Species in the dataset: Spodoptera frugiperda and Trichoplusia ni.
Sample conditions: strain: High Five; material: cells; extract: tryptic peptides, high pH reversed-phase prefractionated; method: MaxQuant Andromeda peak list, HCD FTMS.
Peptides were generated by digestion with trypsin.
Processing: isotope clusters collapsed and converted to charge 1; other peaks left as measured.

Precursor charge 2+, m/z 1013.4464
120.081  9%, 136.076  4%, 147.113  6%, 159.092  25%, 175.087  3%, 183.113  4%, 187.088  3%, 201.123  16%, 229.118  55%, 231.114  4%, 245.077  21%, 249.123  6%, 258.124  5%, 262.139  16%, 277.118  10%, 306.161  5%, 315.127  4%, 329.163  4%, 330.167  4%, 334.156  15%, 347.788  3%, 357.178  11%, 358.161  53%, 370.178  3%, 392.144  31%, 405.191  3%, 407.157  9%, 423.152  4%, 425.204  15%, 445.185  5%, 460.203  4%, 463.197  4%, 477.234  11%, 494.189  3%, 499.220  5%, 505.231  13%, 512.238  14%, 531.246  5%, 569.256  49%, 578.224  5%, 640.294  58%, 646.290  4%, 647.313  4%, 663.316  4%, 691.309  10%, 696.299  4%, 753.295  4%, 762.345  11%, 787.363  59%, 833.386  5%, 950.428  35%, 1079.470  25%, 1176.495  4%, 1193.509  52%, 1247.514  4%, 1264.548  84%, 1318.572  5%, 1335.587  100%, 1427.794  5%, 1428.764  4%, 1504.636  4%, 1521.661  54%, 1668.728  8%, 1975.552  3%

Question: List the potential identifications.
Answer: LDEFWAANEYFAGSYDK (confidence 99%)

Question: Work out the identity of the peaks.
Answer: 120.081 [Imm-F], 136.076 [Imm-Y], 147.113 [y_1], 159.092 [Imm-W], 201.123 [a_2], 229.118 [b_2], 245.077 [int(DE)], 249.123 [int(EF-CO)], 258.124 [int(WA)], 262.139 [y_2], 277.118 [int(EF)], 306.161 [int(FW-CO)], 315.127 [int(ANE)], 329.163 [int(WAA)], 330.167 [a_3], 334.156 [int(FW)], 358.161 [b_3], 392.144 [int(DEF)], 405.191 [int(FWA)], 407.157 [int(NEY)], 423.152 [int(GSYD)], 425.204 [y_3], 445.185 [int(EFW-H2O)], 463.197 [int(EFW)], 477.234 [a_4], 505.231 [b_4], 512.238 [y_4], 569.256 [y_5], 578.224 [int(DEFW)], 640.294 [y_6], 663.316 [a_5], 691.309 [b_5], 762.345 [b_6], 787.363 [y_7], 833.386 [b_7], 950.428 [y_8], 1079.470 [y_9], 1176.495 [y_10-NH3], 1193.509 [y_10], 1247.514 [y_11-NH3], 1264.548 [y_11], 1335.587 [y_12], 1504.636 [y_13-NH3], 1521.661 [y_13], 1668.728 [y_14]